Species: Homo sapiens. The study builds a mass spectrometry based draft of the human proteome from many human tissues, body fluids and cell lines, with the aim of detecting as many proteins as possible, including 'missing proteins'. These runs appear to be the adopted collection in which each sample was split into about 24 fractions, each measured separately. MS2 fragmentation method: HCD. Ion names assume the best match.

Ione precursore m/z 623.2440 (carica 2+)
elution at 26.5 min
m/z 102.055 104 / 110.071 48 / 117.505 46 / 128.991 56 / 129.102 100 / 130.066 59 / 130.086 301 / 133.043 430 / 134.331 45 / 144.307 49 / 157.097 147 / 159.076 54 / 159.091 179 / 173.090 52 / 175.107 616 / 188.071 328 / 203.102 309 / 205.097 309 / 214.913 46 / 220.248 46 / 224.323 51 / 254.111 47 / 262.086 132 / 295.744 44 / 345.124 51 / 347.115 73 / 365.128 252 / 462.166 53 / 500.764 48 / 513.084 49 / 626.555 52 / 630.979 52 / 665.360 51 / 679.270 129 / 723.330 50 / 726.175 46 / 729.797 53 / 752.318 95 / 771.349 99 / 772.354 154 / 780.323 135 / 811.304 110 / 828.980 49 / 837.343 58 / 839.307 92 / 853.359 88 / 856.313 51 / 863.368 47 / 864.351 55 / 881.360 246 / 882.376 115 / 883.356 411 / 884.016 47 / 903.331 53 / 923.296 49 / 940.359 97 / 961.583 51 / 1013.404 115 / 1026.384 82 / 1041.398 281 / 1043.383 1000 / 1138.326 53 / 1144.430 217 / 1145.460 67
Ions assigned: 205.097 [y1], 365.128 [y2], 723.330 [y5], 883.356 [y6], 1043.383 [y7], 1144.430 [y8], 203.102 [b2], 679.270 [b5], 881.360 [b7], 1041.398 [b8], 347.115 [y2-H2O], 345.124 [b3-H2O], 175.107 [a2], 853.359 [a7], 262.086 [TC[Carbamidomethyl] internal], 133.043 [imm C(cam)], 159.091 [imm W]
Interpretation: TTC[Carbamidomethyl]C[Carbamidomethyl]RTTC[Carbamidomethyl]W
ID confidence: firm
Mods: carbamidomethylation on C3, carbamidomethylation on C4 and carbamidomethylation on C8
Molecular formula: C48H76N16O17S3
Mass error: -0.2 ppm